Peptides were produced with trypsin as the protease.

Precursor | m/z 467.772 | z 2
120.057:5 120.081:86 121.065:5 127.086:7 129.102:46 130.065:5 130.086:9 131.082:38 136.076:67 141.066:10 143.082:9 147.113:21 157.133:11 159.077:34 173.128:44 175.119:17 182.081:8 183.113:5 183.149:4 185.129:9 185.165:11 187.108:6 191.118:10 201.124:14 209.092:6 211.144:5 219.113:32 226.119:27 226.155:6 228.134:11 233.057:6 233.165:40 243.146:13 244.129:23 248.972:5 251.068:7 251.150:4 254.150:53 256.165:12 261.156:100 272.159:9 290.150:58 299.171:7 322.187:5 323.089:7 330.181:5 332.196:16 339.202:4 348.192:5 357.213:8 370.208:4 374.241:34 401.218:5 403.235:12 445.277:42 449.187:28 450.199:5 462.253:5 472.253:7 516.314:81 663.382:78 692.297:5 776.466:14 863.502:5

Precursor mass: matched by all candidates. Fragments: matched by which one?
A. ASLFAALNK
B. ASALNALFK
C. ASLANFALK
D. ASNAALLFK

Candidate A: ASLFAALNK. The b and y ion matches total 11 for A, 4 for B, 7 for C and 4 for D.

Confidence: almost certain
Labelled peaks: 120.081 is imm(F) | 129.102 is y1-H2O | 130.086 is y1-NH3 | 131.082 is a2 | 141.066 is b2-H2O | 143.082 is internal AA | 147.113 is y1 | 157.133 is internal AL-CO | 159.077 is b2 | 173.128 is internal SL-CO | 183.113 is internal SL-H2O | 185.129 is internal AL | 191.118 is internal FA-CO | 201.124 is internal SL | 219.113 is internal FA | 228.134 is internal LN | 243.146 is y2-H2O | 244.129 is y2-NH3 | 254.150 is b3-H2O | 256.165 is internal AAL | 261.156 is y2 | 272.159 is b3 | 290.150 is internal FAA | 299.171 is internal ALN | 330.181 is internal SLF-H2O | 332.196 is y6++ | 348.192 is internal SLF | 357.213 is y3-NH3 | 370.208 is internal AALN | 374.241 is y3 | 401.218 is b4-H2O | 403.235 is internal LFAA | 445.277 is y4 | 472.253 is b5-H2O | 516.314 is y5 | 663.382 is y6 | 776.466 is y7 | 863.502 is y8